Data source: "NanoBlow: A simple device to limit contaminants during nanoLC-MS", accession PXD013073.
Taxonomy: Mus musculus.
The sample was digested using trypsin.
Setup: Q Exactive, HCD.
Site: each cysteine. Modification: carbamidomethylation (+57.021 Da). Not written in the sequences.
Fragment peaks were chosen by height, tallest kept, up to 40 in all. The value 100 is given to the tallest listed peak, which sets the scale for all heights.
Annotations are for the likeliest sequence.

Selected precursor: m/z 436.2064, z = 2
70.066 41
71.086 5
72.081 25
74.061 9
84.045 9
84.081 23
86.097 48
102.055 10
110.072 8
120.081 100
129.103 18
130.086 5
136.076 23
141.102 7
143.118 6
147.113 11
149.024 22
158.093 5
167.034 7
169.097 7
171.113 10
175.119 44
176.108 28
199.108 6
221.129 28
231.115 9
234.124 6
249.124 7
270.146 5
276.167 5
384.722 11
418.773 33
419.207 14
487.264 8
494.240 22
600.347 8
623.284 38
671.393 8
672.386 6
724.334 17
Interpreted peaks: immonium T 74.061, immonium E-H2O 84.045, immonium E 102.055, immonium F 120.081, y1-NH3+ 158.093, y1+ 175.119, a2+ 221.129, b2-H2O+ 231.115, b2+ 249.124, y2+ 276.167, y4+ 494.240, y5+ 623.284, y6+ 724.334
Possible peptides:
1. FTESMTR - 99%
Formula: C36H58N10O13S; Theoretical neutral mass: 870.3906 Da; Error: +8.8 ppm; Matched intensity: 43%; Bond coverage: 5 of 6; Species: Mus musculus